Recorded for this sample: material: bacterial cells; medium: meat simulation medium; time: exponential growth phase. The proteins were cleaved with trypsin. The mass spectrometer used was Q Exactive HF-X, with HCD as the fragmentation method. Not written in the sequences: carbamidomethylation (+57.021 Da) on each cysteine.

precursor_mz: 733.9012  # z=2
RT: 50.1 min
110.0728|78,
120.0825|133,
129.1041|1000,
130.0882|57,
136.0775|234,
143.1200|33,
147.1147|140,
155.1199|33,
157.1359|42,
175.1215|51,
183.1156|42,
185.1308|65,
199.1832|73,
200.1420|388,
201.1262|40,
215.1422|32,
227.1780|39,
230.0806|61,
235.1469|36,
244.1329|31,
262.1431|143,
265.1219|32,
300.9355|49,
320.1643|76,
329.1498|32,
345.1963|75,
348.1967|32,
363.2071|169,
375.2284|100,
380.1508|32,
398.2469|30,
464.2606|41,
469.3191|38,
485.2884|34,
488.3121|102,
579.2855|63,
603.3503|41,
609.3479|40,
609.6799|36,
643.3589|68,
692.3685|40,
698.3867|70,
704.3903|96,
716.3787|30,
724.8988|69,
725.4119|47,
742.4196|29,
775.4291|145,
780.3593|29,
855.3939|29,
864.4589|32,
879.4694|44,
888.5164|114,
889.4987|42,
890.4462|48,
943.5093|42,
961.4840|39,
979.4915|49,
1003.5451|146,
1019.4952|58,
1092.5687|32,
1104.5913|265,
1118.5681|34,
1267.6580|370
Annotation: 129.1041 (y1-H2O); 130.0882 (y1-NH3); 136.0775 (immonium Y); 147.1147 (y1); 157.1359 (LA-CO internal); 183.1156 (b2-NH3); 185.1308 (LA internal); 199.1832 (IL-CO internal); 200.1420 (b2); 227.1780 (IL internal); 244.1329 (y2-H2O); 262.1431 (y2); 265.1219 (YT internal); 345.1963 (b3-H2O); 363.2071 (b3); 375.2284 (y3); 380.1508 (YTD internal); 464.2606 (b4); 488.3121 (y4); 579.2855 (b5); 692.3685 (b6); 698.3867 (y12++); 704.3903 (y6); 724.8988 (prec-H2O++); 775.4291 (y7); 864.4589 (b8); 888.5164 (y8); 961.4840 (b9-H2O); 979.4915 (b9); 1003.5451 (y9); 1092.5687 (b10); 1104.5913 (y10); 1267.6580 (y11)
Putative peptide: AKYTDLATDILDK
ID confidence: 0.99
Modified residues: none | Molecular formula: C65H107N15O23 | Monoisotopic mass: 1465.7664 Da | Precursor mass error: +14.6 ppm | Matched intensity: 76% | Cleavages seen: 12 of 12 | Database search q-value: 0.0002 | Protein: PTS transporter subunit EIIC (RAK27_12905, A0AAW9K488) | Residues: 2-14 | Organism: Carnobacterium maltaromaticum | Neutral mass: 1465.788 Da